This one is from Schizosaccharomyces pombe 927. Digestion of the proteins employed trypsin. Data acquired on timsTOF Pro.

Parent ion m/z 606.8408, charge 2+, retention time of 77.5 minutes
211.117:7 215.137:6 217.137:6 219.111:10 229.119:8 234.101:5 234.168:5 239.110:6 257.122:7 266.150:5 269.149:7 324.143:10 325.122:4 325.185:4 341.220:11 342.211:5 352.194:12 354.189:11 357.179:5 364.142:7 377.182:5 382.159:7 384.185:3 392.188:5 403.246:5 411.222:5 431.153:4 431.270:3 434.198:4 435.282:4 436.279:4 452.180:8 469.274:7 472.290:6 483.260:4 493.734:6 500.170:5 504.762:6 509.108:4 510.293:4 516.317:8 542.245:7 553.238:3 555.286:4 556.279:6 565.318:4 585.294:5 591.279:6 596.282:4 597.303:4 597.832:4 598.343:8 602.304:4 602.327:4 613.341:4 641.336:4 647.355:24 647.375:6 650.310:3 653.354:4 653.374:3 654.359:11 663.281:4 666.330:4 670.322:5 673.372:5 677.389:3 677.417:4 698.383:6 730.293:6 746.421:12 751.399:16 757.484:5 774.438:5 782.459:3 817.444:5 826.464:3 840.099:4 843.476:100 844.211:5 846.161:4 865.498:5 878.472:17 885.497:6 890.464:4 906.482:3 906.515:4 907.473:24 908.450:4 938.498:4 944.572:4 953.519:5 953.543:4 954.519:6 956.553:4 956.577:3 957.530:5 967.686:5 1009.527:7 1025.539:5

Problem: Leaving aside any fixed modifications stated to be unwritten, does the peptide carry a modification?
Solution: No, nothing to report.

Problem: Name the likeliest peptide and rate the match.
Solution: QQIPVMLDLR
Certainty: almost certain

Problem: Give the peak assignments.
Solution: {"239.110": "b2-H2O", "257.122": "b2", "342.211": "a3", "352.194": "b3-H2O", "516.317": "y4", "556.279": "int PVMLD", "597.832": "precursor-H2O²⁺", "647.355": "y5", "746.421": "y6", "826.464": "y7-NH3", "843.476": "y7", "907.473": "b8-H2O", "908.450": "b8-NH3", "956.553": "y8"}

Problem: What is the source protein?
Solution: Atypical kinase COQ8, mitochondrial (coq8, Q92338), residues 557 to 566.

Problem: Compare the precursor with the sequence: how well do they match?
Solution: Against the calculated m/z of 606.8421, the error is -2.1 ppm.

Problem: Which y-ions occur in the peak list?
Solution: y4, y5, y6, y7 and y8.

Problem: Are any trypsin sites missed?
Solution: No.